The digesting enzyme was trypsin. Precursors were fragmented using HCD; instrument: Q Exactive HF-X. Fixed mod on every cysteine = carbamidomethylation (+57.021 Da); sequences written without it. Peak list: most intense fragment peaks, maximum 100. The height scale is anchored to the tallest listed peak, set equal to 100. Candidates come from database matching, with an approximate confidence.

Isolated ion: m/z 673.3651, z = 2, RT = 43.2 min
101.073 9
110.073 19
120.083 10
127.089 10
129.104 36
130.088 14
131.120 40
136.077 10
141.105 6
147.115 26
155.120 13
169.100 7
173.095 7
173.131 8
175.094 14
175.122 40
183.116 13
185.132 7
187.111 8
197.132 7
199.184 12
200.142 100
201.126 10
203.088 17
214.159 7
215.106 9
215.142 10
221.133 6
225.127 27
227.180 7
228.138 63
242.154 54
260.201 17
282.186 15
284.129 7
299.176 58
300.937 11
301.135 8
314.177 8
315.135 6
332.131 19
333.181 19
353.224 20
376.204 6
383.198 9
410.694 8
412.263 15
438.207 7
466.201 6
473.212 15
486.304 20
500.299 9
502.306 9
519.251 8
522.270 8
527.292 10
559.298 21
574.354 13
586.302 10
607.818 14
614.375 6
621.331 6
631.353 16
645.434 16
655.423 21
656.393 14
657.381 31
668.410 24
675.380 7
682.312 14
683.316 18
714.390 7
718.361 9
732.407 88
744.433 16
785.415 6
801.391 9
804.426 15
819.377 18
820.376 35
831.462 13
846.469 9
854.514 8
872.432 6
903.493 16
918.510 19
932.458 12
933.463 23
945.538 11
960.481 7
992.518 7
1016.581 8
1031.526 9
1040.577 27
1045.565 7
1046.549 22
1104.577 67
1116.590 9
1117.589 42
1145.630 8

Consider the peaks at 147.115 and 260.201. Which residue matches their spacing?
Gap of 113.086 observed, consistent with residue mass 113.084 for leucine or isoleucine (L/I).

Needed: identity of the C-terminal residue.
Residue: lysine (K).

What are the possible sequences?
IQGESVPLM[Oxidation]DIK
Confidence: near certain

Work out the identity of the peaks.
{"y1": 147.115, "y2": 260.201, "y4": 522.270, "y6": 732.407, "y8": 918.510, "y10": 1104.577, "b2": 242.154, "b3": 299.176, "y1-H2O": 129.104, "y1-NH3": 130.088, "y6-CH4SO": 668.410, "y6-H2O": 714.390, "y8-CH4SO": 854.514, "y10-CH4SO": 1040.577, "y11-H2O++": 607.818, "b2-NH3": 225.127, "a2": 214.159, "QGE internal": 315.135, "PLM[Oxidation]D internal": 473.212, "PLM[Oxidation]DI internal": 586.302, "Imm-Q": 101.073}
Further peaks fit a co-eluting peptide: AMEIVESQAELK/2 at m/z 674.36, with b2 203.088, b3 332.131, y6 675.380, y7 804.426, y8 903.493, y9 1016.581, y10 1145.630